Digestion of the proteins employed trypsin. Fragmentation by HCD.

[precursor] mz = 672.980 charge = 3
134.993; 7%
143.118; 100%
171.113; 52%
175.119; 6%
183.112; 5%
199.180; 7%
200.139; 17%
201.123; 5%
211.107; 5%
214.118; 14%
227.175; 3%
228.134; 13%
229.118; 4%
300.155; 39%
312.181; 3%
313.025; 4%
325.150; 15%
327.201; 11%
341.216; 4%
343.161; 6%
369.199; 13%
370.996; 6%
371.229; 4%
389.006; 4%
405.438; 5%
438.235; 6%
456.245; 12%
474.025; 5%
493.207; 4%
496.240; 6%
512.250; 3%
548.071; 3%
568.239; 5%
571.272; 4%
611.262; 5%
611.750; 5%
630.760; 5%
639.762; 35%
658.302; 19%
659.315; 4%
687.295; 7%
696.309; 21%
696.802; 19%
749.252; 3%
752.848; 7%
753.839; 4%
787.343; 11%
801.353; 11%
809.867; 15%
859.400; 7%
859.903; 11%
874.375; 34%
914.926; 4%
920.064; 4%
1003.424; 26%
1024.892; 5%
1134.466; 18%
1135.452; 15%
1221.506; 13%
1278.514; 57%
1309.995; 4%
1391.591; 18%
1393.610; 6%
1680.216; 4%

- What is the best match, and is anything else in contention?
  GIEVNLLGSMESESW[+15.9949]GHR
P(correct): 90%
Alternative assignments: none found

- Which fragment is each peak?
  - 143.118: a2
- 1278.514: y11
- 171.113: b2
- 300.155: b3
- 639.762: y11²⁺
- 874.375: y7
- 1003.424: y8
- 696.309: y12²⁺
- 658.302: y5
- 1134.466: y9
- 1391.591: y12
- 200.139: internal NL-CO
- 325.150: internal EVN-H2O
- 809.867: y14²⁺
- 214.118: internal VN
- 1221.506: y10
- 369.199: y3
- 228.134: internal NL
- 456.245: internal IEVN
- 859.903: y15²⁺ iso1
- 801.353: y14-NH3²⁺
- 787.343: y6
- 327.201: internal VNL
- 859.400: y15²⁺
- 752.848: y13²⁺
- 199.180: internal LL-CO
- 687.295: y12-H2O²⁺
- 343.161: internal EVN
- 496.240: b5-NH3
- 175.119: y1
- 201.123: internal EV-CO
- 630.760: y11-H2O²⁺
- 211.107: internal EV-H2O
- 493.207: y8-H2O²⁺
- 571.272: y4
- 914.926: y16-H2O²⁺
- 371.229: internal LLGS
- 341.216: internal NLL
- 229.118: internal EV
- 227.175: internal LL
- 312.181: y2

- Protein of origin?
  KN motif and ankyrin repeat domain-containing protein 4 (KANK4, Q5T7N3), residues 431 to 448.

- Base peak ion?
  At m/z 143.118: a2, corresponding to the first 2 residues (GI), charge 1+, minus CO.